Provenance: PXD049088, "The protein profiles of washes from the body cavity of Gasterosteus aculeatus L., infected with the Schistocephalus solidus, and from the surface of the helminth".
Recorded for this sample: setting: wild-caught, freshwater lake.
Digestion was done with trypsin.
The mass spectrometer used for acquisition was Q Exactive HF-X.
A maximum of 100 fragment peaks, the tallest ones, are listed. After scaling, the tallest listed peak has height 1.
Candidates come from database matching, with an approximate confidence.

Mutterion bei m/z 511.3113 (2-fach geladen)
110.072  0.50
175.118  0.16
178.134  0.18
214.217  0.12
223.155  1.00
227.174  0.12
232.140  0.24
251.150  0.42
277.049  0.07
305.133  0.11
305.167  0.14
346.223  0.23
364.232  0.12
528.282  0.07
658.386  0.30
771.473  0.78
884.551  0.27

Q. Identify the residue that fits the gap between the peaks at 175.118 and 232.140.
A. The residue matching the gap of 57.022 is glycine (G), residue mass 57.021.

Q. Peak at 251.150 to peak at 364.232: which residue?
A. The gap equals 113.082 and corresponds to leucine or isoleucine (L/I), which has a residue mass of 113.084.

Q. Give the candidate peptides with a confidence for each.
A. HIIILAEGR, 98%

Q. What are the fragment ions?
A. y1 = 175.12, y2 = 232.14, y6 = 658.39, y7 = 771.47, y8 = 884.55, b2 = 251.15, b3 = 364.23, y5-NH3 = 528.28, b3-H2O = 346.22, a2 = 223.16, internal II = 227.17, imm. H = 110.07

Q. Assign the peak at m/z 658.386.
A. It is y6 at m/z 658.386: the last 6 residues (ILAEGR), charge 1+.